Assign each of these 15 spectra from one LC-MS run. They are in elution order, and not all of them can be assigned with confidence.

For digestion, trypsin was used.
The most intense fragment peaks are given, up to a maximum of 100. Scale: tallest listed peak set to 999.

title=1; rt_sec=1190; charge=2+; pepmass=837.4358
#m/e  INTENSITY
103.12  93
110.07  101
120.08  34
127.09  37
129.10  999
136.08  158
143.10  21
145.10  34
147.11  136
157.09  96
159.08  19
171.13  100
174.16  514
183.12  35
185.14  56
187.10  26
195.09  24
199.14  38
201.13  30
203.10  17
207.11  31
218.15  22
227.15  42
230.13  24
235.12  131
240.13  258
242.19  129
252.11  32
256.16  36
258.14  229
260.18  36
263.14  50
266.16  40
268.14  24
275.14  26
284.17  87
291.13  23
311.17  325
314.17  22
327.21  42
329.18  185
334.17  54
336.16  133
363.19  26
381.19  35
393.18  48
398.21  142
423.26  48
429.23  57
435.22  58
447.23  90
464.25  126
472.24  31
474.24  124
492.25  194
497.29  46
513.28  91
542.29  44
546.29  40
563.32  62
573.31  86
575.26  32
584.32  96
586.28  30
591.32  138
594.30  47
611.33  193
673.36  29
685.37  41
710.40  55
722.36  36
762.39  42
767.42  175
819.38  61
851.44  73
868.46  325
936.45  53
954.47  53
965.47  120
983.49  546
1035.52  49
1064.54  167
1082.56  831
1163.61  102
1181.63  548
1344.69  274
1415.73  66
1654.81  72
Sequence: GVTAYVVDTGVNVNHK with an M+1 precursor - 99%
Monoisotopic mass: 1671.8580 Da; Explained intensity: 73%
Assignments:
ion	m/z
immonium H	110.07
a2	129.10
immonium Y	136.08
y1	147.11
b2	157.09
int(VV)	199.14
b3-H2O	240.13
int(NH)	252.11
b3	258.14
int(YV)	263.14
y2-H2O	266.16
y2	284.17
b4-H2O	311.17
int(VVD)	314.17
b4	329.18
int(TAY)	336.16
y3-NH3	381.19
y3	398.21
int(VTAY)	435.22
a5	464.25
b5-H2O	474.24
b5	492.25
y4	497.29
a6	563.32
b6-H2O	573.31
b6	591.32
y5-NH3	594.30
y5	611.33
y6	710.40
y7	767.42
y8-NH3	851.44
y8	868.46
y9-H2O	965.47
y9	983.49
y10-H2O	1064.54
y10	1082.56
y11-H2O	1163.61
y11	1181.63
y12	1344.69
y13	1415.73

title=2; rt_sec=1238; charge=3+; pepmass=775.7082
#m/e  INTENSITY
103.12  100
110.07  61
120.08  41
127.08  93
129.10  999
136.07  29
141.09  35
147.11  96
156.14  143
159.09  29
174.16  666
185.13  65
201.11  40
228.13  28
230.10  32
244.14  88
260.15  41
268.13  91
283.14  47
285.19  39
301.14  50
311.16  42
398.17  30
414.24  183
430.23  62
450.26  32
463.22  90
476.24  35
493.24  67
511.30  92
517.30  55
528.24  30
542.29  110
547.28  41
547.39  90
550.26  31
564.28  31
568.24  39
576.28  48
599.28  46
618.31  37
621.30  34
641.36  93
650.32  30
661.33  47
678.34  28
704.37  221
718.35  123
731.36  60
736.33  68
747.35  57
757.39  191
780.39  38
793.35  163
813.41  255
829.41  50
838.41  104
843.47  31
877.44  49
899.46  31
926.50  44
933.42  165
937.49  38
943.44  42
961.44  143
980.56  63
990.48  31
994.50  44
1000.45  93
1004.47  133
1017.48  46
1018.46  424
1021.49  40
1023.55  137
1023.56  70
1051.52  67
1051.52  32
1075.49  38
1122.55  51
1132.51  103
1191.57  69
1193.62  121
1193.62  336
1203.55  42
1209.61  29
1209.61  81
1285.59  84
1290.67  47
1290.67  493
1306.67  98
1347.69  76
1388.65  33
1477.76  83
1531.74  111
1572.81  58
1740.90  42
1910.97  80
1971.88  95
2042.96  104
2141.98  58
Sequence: EAGAAGAAPAAVGGAAGAAGEEAAAEEK - 90%
Monoisotopic mass: 2324.0880 Da; Explained intensity: 22%
Assignments:
ion	m/z
y1-H2O	129.10
y6-NH3(2+)	301.14
y4	476.24
b7	528.24
y5	547.28
b8	599.28
y6	618.31
y7	747.35
b11	838.41
y9	933.42
b12	937.49
y24-NH3(2+)	990.48
b13	994.50
y10	1004.47
b14	1051.52
y11	1075.49
b15	1122.55
y12	1132.51
y13	1203.55
y16	1388.65

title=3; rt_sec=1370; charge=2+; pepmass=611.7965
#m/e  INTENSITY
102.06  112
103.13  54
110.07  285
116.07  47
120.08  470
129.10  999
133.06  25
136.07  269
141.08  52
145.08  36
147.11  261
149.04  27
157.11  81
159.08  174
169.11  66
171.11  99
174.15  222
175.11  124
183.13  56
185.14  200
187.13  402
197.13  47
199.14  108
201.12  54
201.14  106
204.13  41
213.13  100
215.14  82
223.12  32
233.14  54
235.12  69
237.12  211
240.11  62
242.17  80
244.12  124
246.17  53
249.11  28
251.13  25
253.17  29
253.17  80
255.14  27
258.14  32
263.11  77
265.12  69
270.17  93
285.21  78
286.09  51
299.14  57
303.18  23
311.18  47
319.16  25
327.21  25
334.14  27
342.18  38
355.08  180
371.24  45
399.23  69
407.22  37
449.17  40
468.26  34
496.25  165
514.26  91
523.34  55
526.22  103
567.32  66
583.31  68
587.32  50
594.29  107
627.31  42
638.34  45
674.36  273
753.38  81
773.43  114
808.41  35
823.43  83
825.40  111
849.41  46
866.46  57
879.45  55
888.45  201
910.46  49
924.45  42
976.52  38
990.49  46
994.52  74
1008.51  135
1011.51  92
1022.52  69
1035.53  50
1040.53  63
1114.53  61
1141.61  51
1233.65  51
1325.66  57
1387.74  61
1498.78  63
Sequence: DAFDVSNAVQR with an M+1 precursor - 85% or something unlisted - 15%
Monoisotopic mass: 1220.5786 Da; Explained intensity: 14%
Assignments:
ion	m/z
immonium F	120.08
y1-H2O	157.11
y2	303.18
b3	334.14
b4	449.17
y6	674.36
y7	773.43
y8	888.45
y9	1035.53

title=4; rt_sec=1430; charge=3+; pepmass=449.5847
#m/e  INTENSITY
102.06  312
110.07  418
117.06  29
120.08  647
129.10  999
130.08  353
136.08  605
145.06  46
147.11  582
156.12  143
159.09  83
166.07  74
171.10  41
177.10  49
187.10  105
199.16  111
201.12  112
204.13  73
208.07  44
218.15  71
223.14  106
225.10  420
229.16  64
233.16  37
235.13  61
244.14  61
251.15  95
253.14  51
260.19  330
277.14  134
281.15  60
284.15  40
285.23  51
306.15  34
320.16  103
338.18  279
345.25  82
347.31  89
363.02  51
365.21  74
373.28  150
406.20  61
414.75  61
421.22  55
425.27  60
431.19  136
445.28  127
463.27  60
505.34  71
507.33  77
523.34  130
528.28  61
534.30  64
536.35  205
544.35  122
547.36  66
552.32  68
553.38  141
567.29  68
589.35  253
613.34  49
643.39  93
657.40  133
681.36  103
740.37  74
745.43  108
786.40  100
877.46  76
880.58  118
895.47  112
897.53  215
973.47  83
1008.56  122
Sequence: LSHLTEEYLLK with an M+1 precursor - 99%
Monoisotopic mass: 1344.7289 Da; Explained intensity: 35%
Assignments:
ion	m/z
immonium E	102.06
immonium H	110.07
immonium Y	136.08
y1	147.11
b2	201.12
y2	260.19
b3	338.18
y3	373.28
int(EYL)	406.20
b5-H2O	534.30
y4	536.35
b5	552.32
b6	681.36
y7-H2O	877.46
y7	895.47
b8	973.47
y8	1008.56

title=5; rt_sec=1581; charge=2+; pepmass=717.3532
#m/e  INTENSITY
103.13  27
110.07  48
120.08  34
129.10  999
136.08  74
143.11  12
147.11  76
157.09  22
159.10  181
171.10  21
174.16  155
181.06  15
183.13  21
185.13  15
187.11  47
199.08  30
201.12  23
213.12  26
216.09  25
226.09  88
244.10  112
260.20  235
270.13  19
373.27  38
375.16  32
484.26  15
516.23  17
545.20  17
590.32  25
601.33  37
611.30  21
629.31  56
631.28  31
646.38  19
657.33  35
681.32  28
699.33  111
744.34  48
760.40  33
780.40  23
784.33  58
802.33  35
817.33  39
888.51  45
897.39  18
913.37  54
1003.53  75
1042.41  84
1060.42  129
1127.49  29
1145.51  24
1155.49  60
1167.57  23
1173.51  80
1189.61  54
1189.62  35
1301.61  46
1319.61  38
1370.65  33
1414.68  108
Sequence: ENWDKEEEIKL with an M+1 precursor - 99%
Monoisotopic mass: 1431.6882 Da; Explained intensity: 29%
Assignments:
ion	m/z
b2-H2O	226.09
y2	260.20
int(KEEE)	516.23
b4	545.20
y6	760.40
b6-H2O	784.33
b6	802.33
y7	888.51
b7-H2O	913.37
y8	1003.53
b8-H2O	1042.41
b8	1060.42
a9	1145.51
b9-H2O	1155.49
b9	1173.51
y9	1189.61
b10	1301.61

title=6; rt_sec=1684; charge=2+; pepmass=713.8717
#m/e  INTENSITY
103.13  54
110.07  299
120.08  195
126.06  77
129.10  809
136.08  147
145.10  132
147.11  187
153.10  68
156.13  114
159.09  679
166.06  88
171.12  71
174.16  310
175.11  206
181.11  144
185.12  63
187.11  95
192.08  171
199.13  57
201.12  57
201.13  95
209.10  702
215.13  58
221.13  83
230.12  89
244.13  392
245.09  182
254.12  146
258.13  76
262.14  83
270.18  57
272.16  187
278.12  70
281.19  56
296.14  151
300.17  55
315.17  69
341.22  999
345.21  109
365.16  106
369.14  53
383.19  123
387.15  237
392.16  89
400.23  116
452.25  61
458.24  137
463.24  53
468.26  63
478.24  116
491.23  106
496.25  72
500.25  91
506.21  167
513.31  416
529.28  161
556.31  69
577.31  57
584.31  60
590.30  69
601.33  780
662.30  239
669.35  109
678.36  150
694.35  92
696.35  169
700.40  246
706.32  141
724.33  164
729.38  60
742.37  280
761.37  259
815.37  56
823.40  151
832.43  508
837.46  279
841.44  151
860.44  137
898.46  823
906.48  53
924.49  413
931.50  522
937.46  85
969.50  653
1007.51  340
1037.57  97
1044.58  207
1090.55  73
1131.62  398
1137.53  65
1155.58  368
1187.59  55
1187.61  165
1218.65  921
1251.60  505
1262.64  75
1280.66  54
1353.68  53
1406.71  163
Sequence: AHSSIVGFDLPQR - 85% or something unlisted - 15%
Monoisotopic mass: 1425.7365 Da; Explained intensity: 26%
Assignments:
ion	m/z
immonium H	110.07
immonium F	120.08
a2	181.11
b2	209.10
int(IVG)	270.18
b3-H2O	278.12
b3	296.14
b4-H2O	365.16
y3	400.23
b5-H2O	478.24
b5	496.25
y4	513.31
b6-H2O	577.31
y12-H2O(2+)	669.35
y12(2+)	678.36
y7	832.43
y8	931.50
y9	1044.58
y10	1131.62
y11	1218.65

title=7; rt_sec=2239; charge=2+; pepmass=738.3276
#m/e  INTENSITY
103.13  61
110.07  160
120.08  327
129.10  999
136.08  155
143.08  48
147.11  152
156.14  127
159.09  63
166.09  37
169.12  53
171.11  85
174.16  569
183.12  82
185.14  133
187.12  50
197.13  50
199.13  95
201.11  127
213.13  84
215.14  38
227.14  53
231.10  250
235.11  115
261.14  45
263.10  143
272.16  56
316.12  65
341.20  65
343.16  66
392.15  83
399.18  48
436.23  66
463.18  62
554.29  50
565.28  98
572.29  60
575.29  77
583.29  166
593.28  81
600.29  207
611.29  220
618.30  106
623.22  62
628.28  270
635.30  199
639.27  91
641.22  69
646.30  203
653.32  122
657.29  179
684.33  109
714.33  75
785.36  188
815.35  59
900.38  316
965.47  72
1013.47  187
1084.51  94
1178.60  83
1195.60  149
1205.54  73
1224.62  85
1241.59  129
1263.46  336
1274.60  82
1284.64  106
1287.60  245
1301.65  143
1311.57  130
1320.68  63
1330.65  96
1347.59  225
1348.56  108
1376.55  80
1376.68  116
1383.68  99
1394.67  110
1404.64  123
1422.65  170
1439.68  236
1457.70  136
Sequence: FDEAIDAYN[+0.9840]FNR - 90%
Monoisotopic mass: 1474.6365 Da; Explained intensity: 18%
Assignments:
ion	m/z
immonium F	120.08
immonium Y	136.08
a2	235.11
b2	263.10
b3	392.15
y3	436.23
b4	463.18
y5	714.33
y6	785.36
y7	900.38
y8	1013.47
y9	1084.51
y11-NH3	1311.57

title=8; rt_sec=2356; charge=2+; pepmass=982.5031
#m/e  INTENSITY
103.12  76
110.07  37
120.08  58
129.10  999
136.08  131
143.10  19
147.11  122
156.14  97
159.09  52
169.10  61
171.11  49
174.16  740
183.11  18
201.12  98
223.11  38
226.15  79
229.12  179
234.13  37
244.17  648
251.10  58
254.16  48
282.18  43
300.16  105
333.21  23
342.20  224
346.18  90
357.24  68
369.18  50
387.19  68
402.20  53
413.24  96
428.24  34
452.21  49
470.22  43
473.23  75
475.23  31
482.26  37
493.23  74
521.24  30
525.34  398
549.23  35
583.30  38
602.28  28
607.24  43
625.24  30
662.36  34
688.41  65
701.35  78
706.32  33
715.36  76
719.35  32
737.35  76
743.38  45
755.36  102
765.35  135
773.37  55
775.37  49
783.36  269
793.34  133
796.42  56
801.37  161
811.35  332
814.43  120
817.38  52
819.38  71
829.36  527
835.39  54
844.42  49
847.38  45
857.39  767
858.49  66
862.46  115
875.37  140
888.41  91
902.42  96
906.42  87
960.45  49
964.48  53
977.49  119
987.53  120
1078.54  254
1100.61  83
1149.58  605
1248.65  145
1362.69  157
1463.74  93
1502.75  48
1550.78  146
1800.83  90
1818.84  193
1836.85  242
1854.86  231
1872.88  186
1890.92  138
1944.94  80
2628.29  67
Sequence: IDIASTNVATDSSYPAIPK with an M+1 precursor - 99%
Monoisotopic mass: 1961.9946 Da; Explained intensity: 42%
Assignments:
ion	m/z
y1-H2O	129.10
immonium Y	136.08
y1	147.11
a2	201.12
y2-H2O	226.15
b2	229.12
y2	244.17
int(PAI)	282.18
int(DIA)	300.16
b3	342.20
int(DIAS)	387.19
int(STNV)	402.20
b4	413.24
b5-H2O	482.26
y5	525.34
y6	688.41
b7	715.36
b8-H2O	796.42
b8	814.43
y8	862.46
y9	977.49
y10	1078.54
y11	1149.58
y12	1248.65
y13	1362.69
y14	1463.74
y15	1550.78

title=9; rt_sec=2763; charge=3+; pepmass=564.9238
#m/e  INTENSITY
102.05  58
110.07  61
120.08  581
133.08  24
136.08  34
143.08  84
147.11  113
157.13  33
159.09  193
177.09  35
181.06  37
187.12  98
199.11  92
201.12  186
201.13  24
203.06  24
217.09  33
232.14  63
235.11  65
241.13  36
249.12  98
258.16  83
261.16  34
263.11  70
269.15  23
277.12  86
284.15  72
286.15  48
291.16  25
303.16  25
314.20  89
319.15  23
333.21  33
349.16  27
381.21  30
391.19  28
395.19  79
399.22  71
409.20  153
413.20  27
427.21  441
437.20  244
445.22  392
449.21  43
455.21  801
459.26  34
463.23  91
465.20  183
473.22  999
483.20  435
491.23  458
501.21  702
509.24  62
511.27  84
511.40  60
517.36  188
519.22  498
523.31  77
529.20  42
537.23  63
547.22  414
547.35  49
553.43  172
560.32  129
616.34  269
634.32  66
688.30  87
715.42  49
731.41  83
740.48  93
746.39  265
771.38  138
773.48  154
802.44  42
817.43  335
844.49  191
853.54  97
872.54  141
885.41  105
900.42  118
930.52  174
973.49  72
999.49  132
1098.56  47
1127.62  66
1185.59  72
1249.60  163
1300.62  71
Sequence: EDFDSVVEHWDSVK with an M+1 precursor - 90%
Monoisotopic mass: 1690.7475 Da; Explained intensity: 13%
Assignments:
ion	m/z
a1	102.05
immonium H	110.07
immonium F	120.08
y1	147.11
immonium W	159.09
y3	333.21
y5	634.32
y6	771.38
y7	900.42
y8	999.49
y9	1098.56
y10	1185.59
y11	1300.62

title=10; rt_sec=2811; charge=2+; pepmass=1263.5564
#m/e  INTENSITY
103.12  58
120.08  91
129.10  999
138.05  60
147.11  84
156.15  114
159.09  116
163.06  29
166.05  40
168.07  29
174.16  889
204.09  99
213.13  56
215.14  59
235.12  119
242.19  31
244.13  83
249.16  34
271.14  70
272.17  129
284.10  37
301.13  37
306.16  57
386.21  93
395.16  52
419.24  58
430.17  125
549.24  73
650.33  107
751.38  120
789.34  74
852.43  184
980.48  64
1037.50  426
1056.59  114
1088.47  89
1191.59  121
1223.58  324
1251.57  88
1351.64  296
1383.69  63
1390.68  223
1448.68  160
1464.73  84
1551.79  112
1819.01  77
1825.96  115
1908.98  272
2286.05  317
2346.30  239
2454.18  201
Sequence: WNEWENDSIQWGQTTTYNPR with an M+1 precursor - 70% or WNEWEN[+0.9840]DSIQWGQTTTYNPR - 30%
Assignments for the first candidate:
ion	m/z
y2	272.17
b2-NH3	284.10
b2	301.13
y3	386.21
b3	430.17
y5	650.33
y6	751.38
y8	980.48
y9	1037.50
y10	1223.58
y11	1351.64
y12	1464.73

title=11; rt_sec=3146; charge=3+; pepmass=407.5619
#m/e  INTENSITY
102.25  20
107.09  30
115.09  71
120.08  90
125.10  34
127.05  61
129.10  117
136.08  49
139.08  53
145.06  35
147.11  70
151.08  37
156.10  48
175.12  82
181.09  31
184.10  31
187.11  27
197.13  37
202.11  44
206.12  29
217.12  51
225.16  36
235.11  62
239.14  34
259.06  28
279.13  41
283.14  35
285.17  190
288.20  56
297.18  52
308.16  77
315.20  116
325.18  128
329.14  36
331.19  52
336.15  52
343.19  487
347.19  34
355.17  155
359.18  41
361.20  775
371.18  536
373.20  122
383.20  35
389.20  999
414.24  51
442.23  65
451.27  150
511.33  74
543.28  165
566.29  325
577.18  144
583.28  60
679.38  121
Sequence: GDVGLVIDYIR with an M+1 precursor - 90%
Monoisotopic mass: 1218.6608 Da; Explained intensity: 15%
Assignments:
ion	m/z
immonium Y	136.08
a2	145.06
y1	175.12
y2	288.20
y5-H2O(2+)	331.19
a5	414.24
b5	442.23
y3	451.27
y4	566.29
y5	679.38

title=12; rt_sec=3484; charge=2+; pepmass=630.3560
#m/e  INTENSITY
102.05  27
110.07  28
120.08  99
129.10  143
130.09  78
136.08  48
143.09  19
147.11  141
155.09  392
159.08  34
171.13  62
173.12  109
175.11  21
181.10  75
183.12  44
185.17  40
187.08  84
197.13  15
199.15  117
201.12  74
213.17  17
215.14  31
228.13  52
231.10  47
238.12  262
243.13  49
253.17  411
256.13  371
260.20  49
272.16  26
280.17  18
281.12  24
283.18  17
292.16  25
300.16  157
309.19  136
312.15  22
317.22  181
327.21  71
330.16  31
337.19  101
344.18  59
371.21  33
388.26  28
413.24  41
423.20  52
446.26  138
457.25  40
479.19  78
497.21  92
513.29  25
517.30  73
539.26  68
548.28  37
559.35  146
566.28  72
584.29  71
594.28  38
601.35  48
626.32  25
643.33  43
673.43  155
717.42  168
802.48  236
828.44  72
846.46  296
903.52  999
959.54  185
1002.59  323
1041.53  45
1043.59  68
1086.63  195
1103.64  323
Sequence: ADILESIEQLK with an M+1 precursor - 90%
Monoisotopic mass: 1257.6816 Da; Explained intensity: 18%
Assignments:
ion	m/z
immonium E	102.05
y1-H2O	129.10
y1-NH3	130.09
y1	147.11
y2	260.20
a3	272.16
b3	300.16
y3	388.26
b4	413.24
y4	517.30
y6	717.42
y7-H2O	828.44
y7	846.46
y8	959.54

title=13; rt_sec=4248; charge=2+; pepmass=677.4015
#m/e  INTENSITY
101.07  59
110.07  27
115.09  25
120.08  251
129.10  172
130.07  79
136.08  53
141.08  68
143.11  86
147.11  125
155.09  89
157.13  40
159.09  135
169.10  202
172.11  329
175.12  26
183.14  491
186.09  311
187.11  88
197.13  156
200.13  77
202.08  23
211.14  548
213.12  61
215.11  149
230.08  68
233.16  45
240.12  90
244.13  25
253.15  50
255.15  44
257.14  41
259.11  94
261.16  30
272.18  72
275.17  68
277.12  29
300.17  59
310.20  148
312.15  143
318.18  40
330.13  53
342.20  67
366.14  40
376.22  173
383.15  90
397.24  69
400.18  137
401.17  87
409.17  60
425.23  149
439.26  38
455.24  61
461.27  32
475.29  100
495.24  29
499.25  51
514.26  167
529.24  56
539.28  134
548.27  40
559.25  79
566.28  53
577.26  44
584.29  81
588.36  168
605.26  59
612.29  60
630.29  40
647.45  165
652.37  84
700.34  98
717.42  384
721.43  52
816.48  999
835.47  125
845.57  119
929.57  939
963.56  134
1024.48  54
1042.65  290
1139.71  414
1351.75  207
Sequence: no peptide assigned

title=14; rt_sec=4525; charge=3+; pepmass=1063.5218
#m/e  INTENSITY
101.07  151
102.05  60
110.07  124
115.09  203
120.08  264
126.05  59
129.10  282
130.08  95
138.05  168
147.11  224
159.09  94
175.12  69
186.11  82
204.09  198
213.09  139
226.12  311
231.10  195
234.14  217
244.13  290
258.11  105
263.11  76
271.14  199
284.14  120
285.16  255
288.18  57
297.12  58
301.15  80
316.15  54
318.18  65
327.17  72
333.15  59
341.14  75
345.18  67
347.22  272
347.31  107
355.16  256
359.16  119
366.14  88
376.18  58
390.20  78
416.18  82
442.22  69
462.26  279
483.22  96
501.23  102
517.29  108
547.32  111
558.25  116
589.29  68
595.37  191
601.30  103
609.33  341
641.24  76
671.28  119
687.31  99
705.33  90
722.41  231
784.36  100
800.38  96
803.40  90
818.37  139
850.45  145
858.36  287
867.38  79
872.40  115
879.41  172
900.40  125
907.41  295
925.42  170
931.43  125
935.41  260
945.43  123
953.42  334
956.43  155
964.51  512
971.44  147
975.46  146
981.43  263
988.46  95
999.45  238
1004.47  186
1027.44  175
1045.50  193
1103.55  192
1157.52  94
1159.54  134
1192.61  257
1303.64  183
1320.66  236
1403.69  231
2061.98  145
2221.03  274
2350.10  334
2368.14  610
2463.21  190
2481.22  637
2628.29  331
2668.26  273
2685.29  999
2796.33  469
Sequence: AATEQGFLFVDGHDFTQEEVNQLFDLSK with an M+3 precursor - 90%
Monoisotopic mass: 3184.4989 Da; Explained intensity: 53%
Assignments:
ion	m/z
immonium Q	101.07
immonium H	110.07
a2	115.09
immonium F	120.08
int(TE-H2O)	213.09
b3-H2O	226.12
int(TE)	231.10
y2	234.14
b3	244.13
int(EQ)	258.11
int(DLS)	316.15
int(GFL)	318.18
int(QGF)	333.15
int(TEQ-H2O)	341.14
b4-H2O	355.16
int(TEQ)	359.16
int(LFD)	376.18
y4	462.26
b5-H2O	483.22
b5	501.23
b6	558.25
y5	609.33
b7-H2O	687.31
b7	705.33
y6	722.41
b8-H2O	800.38
b15(2+)	818.37
y8	964.51
y16(2+)	975.46
b18-H2O(2+)	988.46
b21-H2O(2+)	1159.54
y10	1192.61
y11-H2O	1303.64
y19	2221.03
y20-H2O	2350.10
y20	2368.14
y21-H2O	2463.21
y21	2481.22
y22	2628.29
y23-NH3	2668.26
y23	2685.29
y24-NH3	2796.33

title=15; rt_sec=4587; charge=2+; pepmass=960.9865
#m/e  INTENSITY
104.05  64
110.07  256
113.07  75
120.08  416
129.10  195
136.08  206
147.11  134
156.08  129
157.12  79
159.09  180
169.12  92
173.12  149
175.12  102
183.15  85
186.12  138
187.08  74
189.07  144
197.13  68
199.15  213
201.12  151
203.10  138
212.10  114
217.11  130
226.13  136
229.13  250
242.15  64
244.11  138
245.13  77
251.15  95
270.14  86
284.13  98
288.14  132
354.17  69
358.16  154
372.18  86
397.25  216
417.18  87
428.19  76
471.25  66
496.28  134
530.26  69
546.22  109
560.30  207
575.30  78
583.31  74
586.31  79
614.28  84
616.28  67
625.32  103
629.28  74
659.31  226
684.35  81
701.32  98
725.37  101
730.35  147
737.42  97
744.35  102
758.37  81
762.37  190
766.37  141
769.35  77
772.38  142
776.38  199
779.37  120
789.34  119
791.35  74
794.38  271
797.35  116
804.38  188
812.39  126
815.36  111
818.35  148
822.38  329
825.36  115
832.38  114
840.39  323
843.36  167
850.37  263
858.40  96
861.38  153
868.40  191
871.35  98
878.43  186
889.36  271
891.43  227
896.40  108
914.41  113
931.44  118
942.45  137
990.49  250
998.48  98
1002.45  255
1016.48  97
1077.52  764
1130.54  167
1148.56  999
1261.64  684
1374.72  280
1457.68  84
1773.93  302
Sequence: GMVEELLASVESDYHIK with an M+1 precursor - 90%
Monoisotopic mass: 1918.9346 Da; Explained intensity: 35%
Assignments:
ion	m/z
immonium M	104.05
immonium H	110.07
y1-H2O	129.10
immonium Y	136.08
y1	147.11
b2	189.07
b3	288.14
int(EEL-H2O)	354.17
int(VEE)	358.16
int(EEL)	372.18
b4	417.18
y9-H2O(2+)	530.26
b5	546.22
b6	659.31
y6	762.37
b7	772.38
y7	891.43
y8	990.49
y9	1077.52
y10-H2O	1130.54
y10	1148.56
y11	1261.64
y12	1374.72